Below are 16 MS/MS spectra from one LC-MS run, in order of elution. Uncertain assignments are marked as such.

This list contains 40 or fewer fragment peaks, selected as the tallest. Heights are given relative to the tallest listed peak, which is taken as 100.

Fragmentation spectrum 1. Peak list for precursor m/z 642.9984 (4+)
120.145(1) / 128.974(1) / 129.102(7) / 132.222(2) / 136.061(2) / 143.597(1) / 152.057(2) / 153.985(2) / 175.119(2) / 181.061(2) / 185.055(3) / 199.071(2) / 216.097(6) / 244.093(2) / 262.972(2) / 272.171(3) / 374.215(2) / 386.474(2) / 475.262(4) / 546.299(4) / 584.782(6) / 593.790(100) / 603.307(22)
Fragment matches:
175.119,y1
216.097,a2
244.093,b2
374.215,y3
475.262,y4
546.299,y5
603.307,y11-H3PO4 2+
Candidate: NEEDEGHSNSS(+79.97)PRHS(+79.97)EAATAQR
Estimated confidence: 55%
Other contenders: NEEDEGHS(+79.97)NSSPRHS(+79.97)EAATAQR, probability 10%; NEEDEGHS(+79.97)NSS(+79.97)PRHSEAATAQR, probability 5%; NEEDEGHSNS(+79.97)SPRHS(+79.97)EAATAQR, probability 5%; something else, probability 25%
Same sequence; the site is what is uncertain.
Precursor neutral mass: 2567.964 Da

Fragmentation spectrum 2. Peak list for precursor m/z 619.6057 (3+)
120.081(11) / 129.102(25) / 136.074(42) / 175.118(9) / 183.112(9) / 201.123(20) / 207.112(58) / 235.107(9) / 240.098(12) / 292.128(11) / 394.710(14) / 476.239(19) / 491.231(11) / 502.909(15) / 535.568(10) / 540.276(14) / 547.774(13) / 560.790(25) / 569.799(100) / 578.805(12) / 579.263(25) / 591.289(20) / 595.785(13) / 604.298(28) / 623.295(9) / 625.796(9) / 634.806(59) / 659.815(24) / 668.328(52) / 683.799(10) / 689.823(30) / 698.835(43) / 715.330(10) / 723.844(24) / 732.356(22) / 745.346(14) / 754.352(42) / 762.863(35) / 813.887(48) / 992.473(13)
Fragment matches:
120.081,imm F
175.118,y1
207.112,a2
235.107,b2
491.231,b4
547.774,y10-H3PO4 2+
591.289,y11-H3PO4 2+
623.295,y6-H3PO4
634.806,y12-H3PO4 2+
683.799,y12 2+
698.835,y13-H3PO4 2+
762.863,y14-H3PO4 2+
Candidate: SFQQSSLSRDS(+79.97)QGHGR
Estimated confidence: 75%
Other contenders: SFQQSSLS(+79.97)RDSQGHGR, probability 10%; something else, probability 15%
Same sequence; the site is what is uncertain.
Protein match: Matrin-3 (MATR3, P43243); Precursor neutral mass: 1855.795 Da

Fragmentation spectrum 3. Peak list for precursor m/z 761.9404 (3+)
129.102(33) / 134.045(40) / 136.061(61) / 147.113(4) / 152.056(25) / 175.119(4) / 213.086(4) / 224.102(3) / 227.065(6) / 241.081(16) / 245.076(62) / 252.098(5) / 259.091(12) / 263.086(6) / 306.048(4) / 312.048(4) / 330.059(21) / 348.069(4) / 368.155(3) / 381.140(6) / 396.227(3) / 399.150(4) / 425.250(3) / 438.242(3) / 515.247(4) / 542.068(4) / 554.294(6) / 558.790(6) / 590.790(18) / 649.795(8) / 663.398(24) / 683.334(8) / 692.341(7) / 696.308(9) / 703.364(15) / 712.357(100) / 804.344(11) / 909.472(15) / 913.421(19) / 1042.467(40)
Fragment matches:
134.045,y1
245.076,y2-H2O
263.086,y2
425.250,b4
554.294,b5
683.334,b6
913.421,b8
1042.467,b9
Candidate: KPAQEETEETS(+79.97)SQES(+79.97)AEED
Estimated confidence: 25%
Other contenders: KPAQEETEETSS(+79.97)QES(+79.97)AEED, probability 25%; KPAQEETEETS(+79.97)S(+79.97)QESAEED, probability 15%; KPAQEETEET(+79.97)SSQES(+79.97)AEED, probability 10%; something else, probability 25%
Same sequence; the site is what is uncertain.
Precursor neutral mass: 2282.799 Da

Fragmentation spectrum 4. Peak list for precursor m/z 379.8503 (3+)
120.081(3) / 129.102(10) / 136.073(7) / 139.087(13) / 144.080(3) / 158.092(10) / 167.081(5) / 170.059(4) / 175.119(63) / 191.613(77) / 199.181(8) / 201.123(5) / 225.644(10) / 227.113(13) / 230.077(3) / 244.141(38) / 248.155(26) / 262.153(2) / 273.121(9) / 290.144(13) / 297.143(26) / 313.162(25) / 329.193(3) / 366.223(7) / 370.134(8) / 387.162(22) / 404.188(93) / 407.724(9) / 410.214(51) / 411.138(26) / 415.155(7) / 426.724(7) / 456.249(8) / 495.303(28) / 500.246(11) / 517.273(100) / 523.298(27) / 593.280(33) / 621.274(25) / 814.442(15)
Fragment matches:
158.092,y1-NH3
175.119,y1
227.113,b2-NH3
230.077,int ND
244.141,b2
262.153,b5-H3PO4 2+
273.121,y2-NH3
290.144,y2
313.162,b3-H3PO4
387.162,y3-NH3
404.188,y3
410.214,b4-H3PO4
411.138,b3
500.246,y4-NH3
517.273,y4
523.298,b5-H3PO4
593.280,a5
621.274,b5
Candidate: SRS(+79.97)PLLNDR
Estimated confidence: 98%
Other contenders: n/a
Mods: phosphorylation on S3; Intensity explained: 66%; Bond coverage: 6 of 8; Protein match: Serine/threonine-protein kinase PRP4 homolog (PRP4K, Q13523); Precursor neutral mass: 1136.529 Da

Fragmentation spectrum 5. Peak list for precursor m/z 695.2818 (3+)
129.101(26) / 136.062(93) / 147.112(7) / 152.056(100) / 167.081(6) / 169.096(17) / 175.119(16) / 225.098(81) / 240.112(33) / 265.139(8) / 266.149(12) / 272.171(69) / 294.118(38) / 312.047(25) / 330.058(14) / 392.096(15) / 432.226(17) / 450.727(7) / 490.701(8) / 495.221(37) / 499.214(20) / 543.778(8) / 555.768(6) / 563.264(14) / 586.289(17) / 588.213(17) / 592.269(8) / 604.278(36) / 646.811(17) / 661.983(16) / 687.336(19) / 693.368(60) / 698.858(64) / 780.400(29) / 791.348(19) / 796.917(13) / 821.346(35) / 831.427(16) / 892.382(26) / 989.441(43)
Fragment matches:
129.101,y1-H2O
147.112,y1
495.221,y9 2+
499.214,b8-H3PO4 2+
563.264,y5
588.213,b9-NH3 2+
821.346,y7
892.382,y8
989.441,y9
Candidate: (+42.01)-S(+79.97)QKQEEENPAEETGEEK
Estimated confidence: 85%
Other contenders: something else, probability 15%
Mods: acetylation on the N-terminus and phosphorylation on S1; Intensity explained: 20%; Bond coverage: 5 of 16; Protein match: Alpha-endosulfine (ENSA, O43768); Precursor neutral mass: 2082.824 Da

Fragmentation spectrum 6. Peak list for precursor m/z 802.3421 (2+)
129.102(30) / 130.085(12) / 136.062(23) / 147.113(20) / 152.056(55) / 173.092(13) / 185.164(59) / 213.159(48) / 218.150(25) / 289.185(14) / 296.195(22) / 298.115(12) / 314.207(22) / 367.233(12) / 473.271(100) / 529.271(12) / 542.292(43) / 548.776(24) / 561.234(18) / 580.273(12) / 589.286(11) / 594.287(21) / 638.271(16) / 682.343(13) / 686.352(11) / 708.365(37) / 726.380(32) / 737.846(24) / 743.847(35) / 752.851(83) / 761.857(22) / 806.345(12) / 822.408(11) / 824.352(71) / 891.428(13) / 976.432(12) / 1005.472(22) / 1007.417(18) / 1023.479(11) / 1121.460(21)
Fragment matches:
129.102,y1-H2O
130.085,y1-NH3
147.113,y1
173.092,int TA
185.164,a2
213.159,b2
218.150,y2
289.185,y3
296.195,b3-H2O
314.207,b3
367.233,b4-H2O
473.271,y5
542.292,y6-H3PO4
561.234,y11-H3PO4 2+
726.380,y8-H3PO4
806.345,y8-H2O
824.352,y8
1007.417,y10-H3PO4
1121.460,y11-H3PO4
Candidate: VLTANS(+79.97)NPSS(+79.97)PSAAK
Estimated confidence: 95%
Other contenders: n/a
Mods: phosphorylation on S6 and phosphorylation on S10; Intensity explained: 55%; Bond coverage: 7 of 14; Protein match: MRG/MORF4L-binding protein (MRGBP, Q9NV56); Precursor neutral mass: 1602.670 Da

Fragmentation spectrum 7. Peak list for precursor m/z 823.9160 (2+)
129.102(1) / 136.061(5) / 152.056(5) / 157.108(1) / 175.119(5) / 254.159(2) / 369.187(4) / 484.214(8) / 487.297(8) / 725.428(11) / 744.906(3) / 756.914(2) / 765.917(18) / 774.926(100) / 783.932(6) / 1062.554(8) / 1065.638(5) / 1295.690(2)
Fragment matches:
157.108,y1-H2O
175.119,y1
254.159,b2
369.187,b3
484.214,b4
487.297,y4
774.926,precursor-H3PO4 2+
1062.554,b10-H3PO4
1065.638,y10-H3PO4
1295.690,y12-H3PO4
Candidate: RPDDVPLSLS(+79.97)PSKR
Estimated confidence: 70%
Other contenders: RPDDVPLS(+79.97)LSPSKR, probability 20%
Same sequence; the site is what is uncertain.
Protein match: Leucine-rich repeat and WD repeat-containing protein 1 (LRWD1, Q9UFC0); Precursor neutral mass: 1645.817 Da

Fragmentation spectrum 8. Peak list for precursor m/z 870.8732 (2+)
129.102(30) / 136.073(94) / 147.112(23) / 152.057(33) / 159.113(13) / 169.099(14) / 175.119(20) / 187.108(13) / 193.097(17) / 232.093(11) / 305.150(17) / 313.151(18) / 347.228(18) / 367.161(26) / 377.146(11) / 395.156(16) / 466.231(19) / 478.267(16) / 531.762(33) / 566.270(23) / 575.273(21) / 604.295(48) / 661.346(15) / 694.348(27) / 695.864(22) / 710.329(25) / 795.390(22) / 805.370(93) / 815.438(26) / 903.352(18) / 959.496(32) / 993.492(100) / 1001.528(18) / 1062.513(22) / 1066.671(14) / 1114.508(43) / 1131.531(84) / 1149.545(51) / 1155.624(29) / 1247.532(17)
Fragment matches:
129.102,y1-H2O
136.073,imm Y
147.112,y1
159.113,a2
169.099,b2-H2O
187.108,b2
232.093,int SSG
313.151,b4-H2O
347.228,y3
395.156,int SSGY
478.267,y4
531.762,y10-H3PO4 2+
575.273,y11-H3PO4 2+
694.348,y6
795.390,y7
993.492,y9
1062.513,y10-H3PO4
1149.545,y11-H3PO4
1247.532,y11
Candidate: VSSGYSS(+79.97)PTTSEMSIK
Estimated confidence: 99%
Other contenders: n/a
Mods: phosphorylation on S7; Intensity explained: 47%; Bond coverage: 8 of 15; Protein match: Tetratricopeptide repeat protein 28 (TTC28, Q96AY4); Precursor neutral mass: 1739.732 Da

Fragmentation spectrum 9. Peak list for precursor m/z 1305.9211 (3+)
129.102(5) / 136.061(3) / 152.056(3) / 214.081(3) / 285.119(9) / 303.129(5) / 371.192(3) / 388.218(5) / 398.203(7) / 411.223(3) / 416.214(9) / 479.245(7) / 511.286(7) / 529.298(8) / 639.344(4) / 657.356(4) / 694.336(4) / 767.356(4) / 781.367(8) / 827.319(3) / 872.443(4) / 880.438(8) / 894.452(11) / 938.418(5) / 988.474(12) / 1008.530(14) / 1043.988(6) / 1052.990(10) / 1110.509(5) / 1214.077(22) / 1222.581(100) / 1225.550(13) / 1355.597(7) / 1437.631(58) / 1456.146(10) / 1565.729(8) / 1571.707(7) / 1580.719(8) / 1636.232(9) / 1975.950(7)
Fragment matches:
129.102,y1-H2O
214.081,b3-H2O
285.119,b4-H2O
303.129,b4
388.218,a5
398.203,b5-H2O
411.223,int PAEL
416.214,b5
479.245,y5
511.286,b6-H2O
529.298,b6
639.344,b7-H2O
657.356,b7
694.336,y7
781.367,y8
872.443,b9
894.452,y9
988.474,y19 2+
1043.988,y20-H2O 2+
1052.990,y20 2+
1110.509,y21 2+
1214.077,y23-H2O 2+
1225.550,y12
1437.631,y14
1565.729,y15
1975.950,y19
Candidate: SGSALLQSQSS(+79.97)TEDPKDEPAELKPDSEDLSSQSSASK
Estimated confidence: 35%
Other contenders: SGSALLQSQS(+79.97)STEDPKDEPAELKPDSEDLSSQSSASK, probability 30%; SGSALLQSQSST(+79.97)EDPKDEPAELKPDSEDLSSQSSASK, probability 20%; something else, probability 15%
Same sequence; the site is what is uncertain.
Protein match: E3 ubiquitin-protein ligase BRE1A (RNF20, Q5VTR2); Precursor neutral mass: 3914.741 Da

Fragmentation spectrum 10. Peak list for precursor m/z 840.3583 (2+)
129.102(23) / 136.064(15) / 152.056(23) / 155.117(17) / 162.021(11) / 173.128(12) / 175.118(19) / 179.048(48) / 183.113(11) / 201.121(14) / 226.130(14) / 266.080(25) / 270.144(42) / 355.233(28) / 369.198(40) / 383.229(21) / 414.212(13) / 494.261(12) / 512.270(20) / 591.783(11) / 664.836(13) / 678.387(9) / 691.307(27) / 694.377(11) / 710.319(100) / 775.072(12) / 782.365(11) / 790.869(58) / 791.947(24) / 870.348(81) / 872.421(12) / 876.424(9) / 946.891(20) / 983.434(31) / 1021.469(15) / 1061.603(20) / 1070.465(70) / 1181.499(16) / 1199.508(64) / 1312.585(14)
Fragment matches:
173.128,a2
175.118,y1
183.113,b2-H2O
201.121,b2
270.144,b3-H3PO4
369.198,y3
383.229,b4-H3PO4
512.270,b5-H3PO4
691.307,y12-H3PO4 2+
710.319,y6
870.348,y7
872.421,b8-H3PO4
983.434,y8
1070.465,y9
1181.499,y10-H2O
1199.508,y10
1312.585,y11
Candidate: SLS(+79.97)IESLC(+57.02)PEDGHR
Estimated confidence: 98%
Other contenders: n/a
Mods: phosphorylation on S3 and carbamidomethylation on C8; Intensity explained: 57%; Bond coverage: 9 of 13; Protein match: StAR-related lipid transfer protein 8 (STARD8, Q92502); Precursor neutral mass: 1678.702 Da

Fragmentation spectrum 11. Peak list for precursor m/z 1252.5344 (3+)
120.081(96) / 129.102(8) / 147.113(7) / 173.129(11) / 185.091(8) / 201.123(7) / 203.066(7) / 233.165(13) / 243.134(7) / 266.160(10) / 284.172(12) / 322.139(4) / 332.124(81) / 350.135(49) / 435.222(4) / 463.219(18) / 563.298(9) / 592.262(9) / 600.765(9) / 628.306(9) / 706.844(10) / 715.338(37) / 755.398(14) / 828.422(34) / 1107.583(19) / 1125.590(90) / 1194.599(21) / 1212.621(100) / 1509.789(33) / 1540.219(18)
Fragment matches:
120.081,imm F
129.102,y1-H2O
147.113,y1
173.129,int SI-CO
185.091,int PS
201.123,int SI
203.066,b2
243.134,int IE
266.160,y2-H2O
284.172,y2
322.139,a3
332.124,b3-H2O
350.135,b3
435.222,a4
463.219,b4
563.298,y10 2+
592.262,b5
628.306,y5
715.338,y6
755.398,y14 2+
828.422,y7
1107.583,y10-H2O
1125.590,y10
1212.621,y11
1509.789,y14
Candidate: DSFIENSSSNC(+57.02)TSGSS(+79.97)KPNS(+79.97)PSISPSILSNTEHK
Estimated confidence: 10%
Other contenders: DSFIENS(+79.97)SSNC(+57.02)TSGSSKPNS(+79.97)PSISPSILSNTEHK, probability 10%; DSFIENSS(+79.97)SNC(+57.02)TSGSSKPNS(+79.97)PSISPSILSNTEHK, probability 10%; DSFIENSSS(+79.97)NC(+57.02)TSGSSKPNS(+79.97)PSISPSILSNTEHK, probability 10%; something else, probability 60%
Same sequence; the site is what is uncertain.
Precursor neutral mass: 3754.581 Da

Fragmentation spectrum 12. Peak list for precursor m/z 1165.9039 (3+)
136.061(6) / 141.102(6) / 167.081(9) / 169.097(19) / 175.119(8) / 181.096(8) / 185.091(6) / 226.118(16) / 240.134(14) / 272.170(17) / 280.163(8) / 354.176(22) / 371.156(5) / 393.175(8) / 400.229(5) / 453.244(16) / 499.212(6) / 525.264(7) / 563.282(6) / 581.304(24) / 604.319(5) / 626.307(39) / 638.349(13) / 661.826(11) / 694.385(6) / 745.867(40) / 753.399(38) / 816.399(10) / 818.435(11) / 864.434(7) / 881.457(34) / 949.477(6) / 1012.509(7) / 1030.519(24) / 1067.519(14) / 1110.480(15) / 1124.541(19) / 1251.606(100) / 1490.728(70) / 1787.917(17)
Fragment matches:
141.102,int PA-CO
169.097,int PA
175.119,y1
185.091,a2
226.118,int PQ
240.134,int PAA
272.170,y2
354.176,int PQQ
371.156,int PSAD
393.175,b4-H3PO4
400.229,y3
453.244,int PQQV
499.212,int PSADQ
525.264,y9-H2O 2+
581.304,int PQQVQ
626.307,y11 2+
638.349,int PPTTQL
661.826,y12 2+
745.867,y14 2+
753.399,y6
864.434,y7-NH3
881.457,y7
949.477,y18-H2O 2+
1030.519,b10-H3PO4
1067.519,y9
1110.480,b10-H2O
1251.606,y11
1490.728,y14
Candidate: (-17.03)-QTPT(+79.97)PPTTQLPQQVQPSLPAAPSADQPQQQPR
Estimated confidence: 45%
Other contenders: (-17.03)-QT(+79.97)PTPPTTQLPQQVQPSLPAAPSADQPQQQPR, probability 35%; something else, probability 20%
Same sequence; the site is what is uncertain.
Precursor neutral mass: 3494.690 Da

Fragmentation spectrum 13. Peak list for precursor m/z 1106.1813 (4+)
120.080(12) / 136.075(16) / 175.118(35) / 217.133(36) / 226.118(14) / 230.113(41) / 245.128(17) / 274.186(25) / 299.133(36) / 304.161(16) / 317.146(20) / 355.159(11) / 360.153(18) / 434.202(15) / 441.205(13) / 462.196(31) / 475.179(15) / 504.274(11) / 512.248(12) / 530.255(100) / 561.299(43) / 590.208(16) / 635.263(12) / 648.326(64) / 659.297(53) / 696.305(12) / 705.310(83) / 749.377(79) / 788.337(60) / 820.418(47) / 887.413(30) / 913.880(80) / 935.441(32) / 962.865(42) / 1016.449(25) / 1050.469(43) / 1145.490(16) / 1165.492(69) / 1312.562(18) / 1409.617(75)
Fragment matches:
120.080,imm F
136.075,imm Y
175.118,y1
217.133,int PF-CO
230.113,b2
245.128,int PF
274.186,y2
299.133,b3-H2O
317.146,b3
360.153,int PFD
462.196,b4-H2O
475.179,int PFDD
504.274,y4
561.299,y5
590.208,int PFDDD
635.263,int PFSSTD
648.326,y6
696.305,y13-H2O 2+
705.310,y13 2+
749.377,y7
820.418,y8
935.441,y9
1050.469,y10
1165.492,y11
1312.562,y12
1409.617,y13
Candidate: TQSYPTDWS(+79.97)DDESNNPFSSTDANGDSNPFDDDATSGTEVR
Estimated confidence: 25%
Other contenders: TQSYPTDWSDDES(+79.97)NNPFSSTDANGDSNPFDDDATSGTEVR, probability 15%; TQSYPTDWSDDESNNPFS(+79.97)STDANGDSNPFDDDATSGTEVR, probability 10%; TQSYPTDWSDDESNNPFSS(+79.97)TDANGDSNPFDDDATSGTEVR, probability 10%; something else, probability 40%
Same sequence; the site is what is uncertain.
Precursor neutral mass: 4420.696 Da

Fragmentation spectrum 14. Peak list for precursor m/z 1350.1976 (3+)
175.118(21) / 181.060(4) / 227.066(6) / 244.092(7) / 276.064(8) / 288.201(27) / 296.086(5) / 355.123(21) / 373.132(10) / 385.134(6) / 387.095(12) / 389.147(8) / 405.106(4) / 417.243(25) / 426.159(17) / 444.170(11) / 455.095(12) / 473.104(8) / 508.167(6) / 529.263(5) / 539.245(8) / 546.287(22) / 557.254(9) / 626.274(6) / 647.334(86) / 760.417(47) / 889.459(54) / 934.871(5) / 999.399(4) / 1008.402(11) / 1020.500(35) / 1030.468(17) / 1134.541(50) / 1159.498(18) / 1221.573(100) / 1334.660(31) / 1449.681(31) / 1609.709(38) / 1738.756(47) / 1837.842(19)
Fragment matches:
175.118,y1
227.066,b2-H2O
244.092,int DQ
276.064,int C(+57.02)D
288.201,y2
355.123,b3-H2O
373.132,b3
387.095,int EC(+57.02)D-H2O
389.147,int VEC(+57.02)
405.106,int EC(+57.02)D
417.243,y3
426.159,b4-H2O
444.170,b4
529.263,y4-NH3
539.245,b5-H2O
546.287,y4
557.254,b5
626.274,b6-H2O
647.334,y5
760.417,y6
889.459,y7
1020.500,y8
1030.468,b9
1134.541,y9
1159.498,b10
1221.573,y10
1334.660,y11
1449.681,y12
1609.709,y13
1738.756,y14
Candidate: EDQALSKEEEMET(+79.97)ES(+79.97)DAEVEC(+57.02)DLSNMEITEELR
Estimated confidence: 98%
Other contenders: n/a
Mods: phosphorylation on T13, phosphorylation on S15 and carbamidomethylation on C21; Intensity explained: 91%; Bond coverage: 19 of 32; Protein match: Gem-associated protein 8 (GEMIN8, Q9NWZ8); Precursor neutral mass: 4047.571 Da

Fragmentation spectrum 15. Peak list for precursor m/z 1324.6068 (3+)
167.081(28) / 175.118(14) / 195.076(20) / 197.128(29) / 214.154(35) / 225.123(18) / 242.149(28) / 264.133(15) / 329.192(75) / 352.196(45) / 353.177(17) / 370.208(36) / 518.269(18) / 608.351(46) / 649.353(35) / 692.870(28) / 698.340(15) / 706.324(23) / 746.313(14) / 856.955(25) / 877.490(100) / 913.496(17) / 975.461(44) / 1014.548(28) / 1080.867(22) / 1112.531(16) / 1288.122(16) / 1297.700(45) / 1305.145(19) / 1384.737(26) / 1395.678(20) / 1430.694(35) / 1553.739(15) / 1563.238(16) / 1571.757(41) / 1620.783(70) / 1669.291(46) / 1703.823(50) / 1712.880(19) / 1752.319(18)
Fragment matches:
175.118,y1
214.154,a2
225.123,b2-NH3
242.149,b2
329.192,y3
352.196,b3-H2O
353.177,b3-NH3
370.208,b3
518.269,int PSVHP
608.351,y6-H3PO4
649.353,y13-H3PO4 2+
692.870,y14-H3PO4 2+
698.340,y13 2+
706.324,y6
746.313,int PPWSYD
856.955,y18-H3PO4 2+
877.490,y9-H3PO4
913.496,y19-H3PO4 2+
975.461,y9
1014.548,y10-H3PO4
1112.531,y10
1288.122,y24-H2O 2+
1297.700,y13-H3PO4
1384.737,y14-H3PO4
1395.678,y13
1430.694,y27-H3PO4 2+
1553.739,y15
1620.783,y30-H3PO4 2+
Candidate: QIQPS(+79.97)PPWSYDQSYQYLGSIASPSVHPATPIS(+79.97)PGR
Estimated confidence: 85%
Other contenders: something else, probability 15%
Mods: phosphorylation on S5 and phosphorylation on S32; Intensity explained: 74%; Bond coverage: 9 of 34; Protein match: Runt-related transcription factor 1 (RUNX1, Q01196); Precursor neutral mass: 3970.799 Da

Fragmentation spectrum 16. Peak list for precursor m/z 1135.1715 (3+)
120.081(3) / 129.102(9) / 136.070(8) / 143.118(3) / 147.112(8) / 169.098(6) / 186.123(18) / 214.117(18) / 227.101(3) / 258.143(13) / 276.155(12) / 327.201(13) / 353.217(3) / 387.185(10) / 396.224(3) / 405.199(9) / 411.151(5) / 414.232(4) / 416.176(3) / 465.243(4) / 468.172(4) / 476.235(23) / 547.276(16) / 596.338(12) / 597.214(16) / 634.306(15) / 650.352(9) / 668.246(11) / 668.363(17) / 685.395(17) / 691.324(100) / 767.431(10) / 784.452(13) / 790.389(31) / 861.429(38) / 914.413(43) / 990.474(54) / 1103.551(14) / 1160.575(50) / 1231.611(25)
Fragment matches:
129.102,y1-H2O
147.112,y1
186.123,a2
214.117,b2
227.101,int EP
258.143,y2-H2O
276.155,y2
327.201,b3
387.185,y3-H2O
396.224,b4-H2O
405.199,y3
414.232,b4
476.235,y4
547.276,y5
596.338,b6-H2O
634.306,y6
668.363,b7-NH3
685.395,b7
691.324,y7
767.431,b8-NH3
784.452,b8
790.389,y8
861.429,y9
914.413,y19-H3PO4 2+
990.474,y10
1103.551,y11
1160.575,y12
1231.611,y13
Candidate: NVLSSLAVYAEDSEPES(+79.97)DGEAGIEAVGSAAEEK
Estimated confidence: 95%
Other contenders: n/a
Mods: phosphorylation on S17; Intensity explained: 89%; Bond coverage: 18 of 32; Protein match: SAP30-binding protein (SAP30BP, Q9UHR5); Precursor neutral mass: 3402.493 Da

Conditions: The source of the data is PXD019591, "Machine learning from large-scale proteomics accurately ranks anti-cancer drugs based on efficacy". Derived from Homo sapiens. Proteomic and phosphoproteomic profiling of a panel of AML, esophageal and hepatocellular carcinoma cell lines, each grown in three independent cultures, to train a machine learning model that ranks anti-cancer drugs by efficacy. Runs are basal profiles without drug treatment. The sample: material: cancer cell line. Digestion protease: trypsin. Measurements were performed with Q Exactive Plus as the instrument.